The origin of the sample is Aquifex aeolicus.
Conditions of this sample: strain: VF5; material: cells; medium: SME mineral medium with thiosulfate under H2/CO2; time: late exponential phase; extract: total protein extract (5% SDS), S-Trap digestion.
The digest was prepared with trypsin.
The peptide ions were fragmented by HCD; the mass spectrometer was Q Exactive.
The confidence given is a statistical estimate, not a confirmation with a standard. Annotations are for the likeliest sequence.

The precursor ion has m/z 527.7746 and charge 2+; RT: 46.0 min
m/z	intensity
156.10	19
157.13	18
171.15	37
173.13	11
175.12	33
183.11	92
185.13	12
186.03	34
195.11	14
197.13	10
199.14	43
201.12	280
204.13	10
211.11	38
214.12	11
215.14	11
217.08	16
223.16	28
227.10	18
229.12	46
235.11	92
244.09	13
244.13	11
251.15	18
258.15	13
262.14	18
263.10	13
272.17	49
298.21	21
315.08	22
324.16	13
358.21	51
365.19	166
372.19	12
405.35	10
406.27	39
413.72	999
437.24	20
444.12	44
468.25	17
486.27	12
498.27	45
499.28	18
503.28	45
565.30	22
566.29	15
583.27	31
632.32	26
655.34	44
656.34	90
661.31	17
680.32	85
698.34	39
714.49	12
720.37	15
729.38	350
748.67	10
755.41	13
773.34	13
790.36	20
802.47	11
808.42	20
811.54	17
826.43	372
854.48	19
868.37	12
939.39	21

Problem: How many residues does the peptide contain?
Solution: A total of 9 residues.

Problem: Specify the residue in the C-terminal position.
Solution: Lysine (K).

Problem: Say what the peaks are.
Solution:
y(2)	262.14
y(4)	503.28
y(5)	632.32
y(6)	729.38
y(6)++	365.19
y(7)	826.43
y(7)++	413.72
b(2)	229.12
y(2)-H2O	244.13
y(3)-H2O	372.19
y(7)-H2O	808.42
b(2)-H2O	211.11
a(2)	201.12
PP internal	195.11
VP internal	197.13
PE internal	227.10
QD internal	244.09
PPE internal	324.16
PPEL internal	437.24
PPELQ internal	565.30
PELQD internal	583.27
PPELQD internal	680.32

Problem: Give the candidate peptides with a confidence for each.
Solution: EVPPELQDK (confidence 99%)

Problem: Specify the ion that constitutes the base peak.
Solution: Peak at m/z 413.72, assigned y(7)++: the last 7 residues (PPELQDK), charge 2+.